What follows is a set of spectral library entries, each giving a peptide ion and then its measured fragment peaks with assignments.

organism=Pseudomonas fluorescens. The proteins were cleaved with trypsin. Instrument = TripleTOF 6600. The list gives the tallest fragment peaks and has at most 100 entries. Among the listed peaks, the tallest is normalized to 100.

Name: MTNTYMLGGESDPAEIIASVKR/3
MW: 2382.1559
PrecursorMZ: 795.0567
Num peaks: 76
86.097 4 imm L/I
129.102 1
157.136 2
185.129 3
228.137 1
340.125 7
369.223 2
391.183 3
397.207 1
459.198 3
487.191 11
490.249 2
500.240 1
510.289 1
542.231 1
543.221 2
559.225 1
560.352 3 y5
570.230 3
571.222 5
583.276 1
588.242 23
593.238 1 b5-18
603.304 5
609.361 1
611.252 2 b5
641.296 1
673.440 2 y6
703.364 1
724.382 2
732.377 1
736.388 3 y14^2
743.283 1
784.885 2
785.380 6
786.516 2 y7
787.476 1
789.395 15 p-17^3
789.707 1
800.415 1
821.449 5 y16^2
838.348 1 b7-17
844.421 5
844.886 3
850.434 2
855.375 1 b7
902.477 2
915.554 1 y8
932.439 2
938.459 1
960.484 2
986.584 1 y9
999.538 100
999.951 2
1083.648 10 y10
1100.551 21
1101.002 4
1133.555 2
1198.669 2 y11
1248.605 2
1285.708 2 y12
1411.650 2
1411.665 2
1528.807 8 y15
1530.808 1
1587.800 7
1642.884 2
1772.923 5 y17
1809.905 3
1850.829 9
1935.981 4 y18
2037.053 2 y19
2098.944 2
2151.073 2 y20
2378.152 1
2383.161 42 p
How sure: 0.99